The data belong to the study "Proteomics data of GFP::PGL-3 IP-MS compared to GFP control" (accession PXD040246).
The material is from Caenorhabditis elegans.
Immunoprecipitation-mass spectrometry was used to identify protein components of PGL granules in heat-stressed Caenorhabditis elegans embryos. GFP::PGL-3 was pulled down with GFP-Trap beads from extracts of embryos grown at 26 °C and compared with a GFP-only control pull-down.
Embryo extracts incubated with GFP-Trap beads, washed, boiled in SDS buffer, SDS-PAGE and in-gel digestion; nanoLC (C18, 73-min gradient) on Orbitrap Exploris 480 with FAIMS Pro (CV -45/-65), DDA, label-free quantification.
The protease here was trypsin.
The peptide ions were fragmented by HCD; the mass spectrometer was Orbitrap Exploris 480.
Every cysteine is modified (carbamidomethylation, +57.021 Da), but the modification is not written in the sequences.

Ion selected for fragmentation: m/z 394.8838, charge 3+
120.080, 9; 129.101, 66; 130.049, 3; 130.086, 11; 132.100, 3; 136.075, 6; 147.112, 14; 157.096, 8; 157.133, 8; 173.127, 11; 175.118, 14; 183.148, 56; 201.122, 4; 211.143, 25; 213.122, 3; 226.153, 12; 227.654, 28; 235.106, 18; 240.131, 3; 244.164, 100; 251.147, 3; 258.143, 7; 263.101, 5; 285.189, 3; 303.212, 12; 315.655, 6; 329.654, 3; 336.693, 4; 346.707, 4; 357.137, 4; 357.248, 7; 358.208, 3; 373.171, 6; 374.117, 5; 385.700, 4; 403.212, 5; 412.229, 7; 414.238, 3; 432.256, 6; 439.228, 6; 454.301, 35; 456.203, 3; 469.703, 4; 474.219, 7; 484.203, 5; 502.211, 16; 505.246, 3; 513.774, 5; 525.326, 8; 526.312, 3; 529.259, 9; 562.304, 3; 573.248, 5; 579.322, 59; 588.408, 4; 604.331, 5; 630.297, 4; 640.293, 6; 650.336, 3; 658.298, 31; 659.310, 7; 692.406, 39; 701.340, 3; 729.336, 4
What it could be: {"GVKEDEAPLPK": 0.99}
Formula: C52H87N13O18 | Theoretical neutral mass: 1181.6292 Da | Mass error: +0.3 ppm | Explained intensity: 60% | Bonds covered: 9 of 10 | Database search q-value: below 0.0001 | Species: Caenorhabditis elegans | Observed mass: 1181.630 Da
Explained peaks: a2 129.10 | y1-NH3 130.09 | y1 147.11 | b2 157.10 | int PL-CO 183.15 | int PL 211.14 | y2-H2O 226.15 | y4(2+) 227.65 | int KE-H2O 240.13 | y2 244.16 | int KE 258.14 | b3 285.19 | b6(2+) 329.65 | y3 357.25 | int KED 373.17 | int EDE 374.12 | b4 414.24 | y4 454.30 | int KEDE 502.21 | y9(2+) 513.77 | b5 529.26 | b6-H2O 640.29 | b6 658.30 | a7 701.34 | b7 729.34